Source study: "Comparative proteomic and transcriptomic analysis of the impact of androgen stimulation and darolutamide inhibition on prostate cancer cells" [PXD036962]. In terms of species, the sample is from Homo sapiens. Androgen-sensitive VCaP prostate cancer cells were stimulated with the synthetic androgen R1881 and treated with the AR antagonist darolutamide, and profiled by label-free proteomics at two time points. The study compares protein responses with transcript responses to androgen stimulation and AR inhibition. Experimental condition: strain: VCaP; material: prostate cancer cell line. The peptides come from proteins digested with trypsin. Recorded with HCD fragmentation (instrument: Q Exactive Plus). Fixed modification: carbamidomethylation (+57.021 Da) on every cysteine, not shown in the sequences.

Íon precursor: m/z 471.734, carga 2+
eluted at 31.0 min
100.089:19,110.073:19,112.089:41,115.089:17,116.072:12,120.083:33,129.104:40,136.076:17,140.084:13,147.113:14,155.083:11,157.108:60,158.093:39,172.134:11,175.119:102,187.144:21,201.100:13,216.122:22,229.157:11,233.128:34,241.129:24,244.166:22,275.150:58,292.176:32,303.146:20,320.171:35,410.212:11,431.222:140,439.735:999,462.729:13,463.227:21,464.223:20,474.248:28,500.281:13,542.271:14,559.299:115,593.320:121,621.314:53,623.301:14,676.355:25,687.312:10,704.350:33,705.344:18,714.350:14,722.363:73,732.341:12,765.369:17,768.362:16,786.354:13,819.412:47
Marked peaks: y1 +R at 175.12, y5 at 623.30, y6 +Y at 786.35, b2 +RY at 320.17, b4 +PG at 474.25, b5 +F at 621.31, b6 +M[Oxidation] at 768.36, y1-H2O at 157.11, y1-NH3 at 158.09, y5-CH4SO at 559.30, y6-CH4SO at 722.36, b2-NH3 at 303.15, b6-CH4SO at 704.35, a2 at 292.18, a5 at 593.32, p-CH4SO++ at 439.74, p-H2O++ at 462.73, p-NH3++ at 463.23, imm F at 120.08, imm Y at 136.08
Candidate sequences:
* RYPGFM[Oxidation]R [confident]
Modified residues: oxidation on M6
Chemical formula: C42H63N13O10S
Calculated monoisotopic mass: 941.4542 Da
Explained intensity: 71%
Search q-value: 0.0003
Protein's organism: Homo sapiens
Order not fixed by the main ion series: P3-G4